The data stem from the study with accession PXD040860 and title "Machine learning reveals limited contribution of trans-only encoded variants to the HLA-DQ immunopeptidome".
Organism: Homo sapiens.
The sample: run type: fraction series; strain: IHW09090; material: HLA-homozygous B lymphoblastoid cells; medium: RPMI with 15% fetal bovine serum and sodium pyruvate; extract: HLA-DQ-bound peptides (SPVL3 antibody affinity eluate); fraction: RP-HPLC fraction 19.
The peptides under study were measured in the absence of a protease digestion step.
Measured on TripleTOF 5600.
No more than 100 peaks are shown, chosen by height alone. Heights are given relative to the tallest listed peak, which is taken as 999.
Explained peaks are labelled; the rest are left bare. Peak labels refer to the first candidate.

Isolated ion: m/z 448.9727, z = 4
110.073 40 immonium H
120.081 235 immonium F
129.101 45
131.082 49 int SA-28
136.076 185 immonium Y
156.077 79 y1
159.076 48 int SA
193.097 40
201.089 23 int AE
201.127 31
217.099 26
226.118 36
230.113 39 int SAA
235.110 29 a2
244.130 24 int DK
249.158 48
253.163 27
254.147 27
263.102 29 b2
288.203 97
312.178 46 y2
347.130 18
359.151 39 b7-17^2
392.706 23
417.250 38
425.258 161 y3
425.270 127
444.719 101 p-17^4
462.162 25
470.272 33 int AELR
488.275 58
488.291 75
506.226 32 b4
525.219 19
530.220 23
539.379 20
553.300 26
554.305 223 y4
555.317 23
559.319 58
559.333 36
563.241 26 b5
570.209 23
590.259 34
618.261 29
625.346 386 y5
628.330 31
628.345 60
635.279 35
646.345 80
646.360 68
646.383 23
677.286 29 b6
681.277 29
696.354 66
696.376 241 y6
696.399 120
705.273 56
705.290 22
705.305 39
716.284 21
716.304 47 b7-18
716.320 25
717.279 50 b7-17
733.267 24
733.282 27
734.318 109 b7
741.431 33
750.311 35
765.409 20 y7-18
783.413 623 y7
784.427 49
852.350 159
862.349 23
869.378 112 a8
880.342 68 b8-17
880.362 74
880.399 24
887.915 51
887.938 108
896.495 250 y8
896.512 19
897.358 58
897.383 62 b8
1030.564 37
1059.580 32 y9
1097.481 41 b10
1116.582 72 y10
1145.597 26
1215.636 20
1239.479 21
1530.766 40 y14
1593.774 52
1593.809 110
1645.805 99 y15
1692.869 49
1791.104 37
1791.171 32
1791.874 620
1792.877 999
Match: FDKDGNGYISAAELRH
Certainty: 0.99
Modifications: none; Chemical formula: C78H117N23O26; Monoisotopic mass: 1791.8540 Da; Mass error: +4.3 ppm; Matched intensity: 46%; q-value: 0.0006; Protein: Calmodulin-1 (CALM1, P0DP23); Species: Homo sapiens; Observed mass: 1791.862 Da; Stretches of unproven order: K3-D4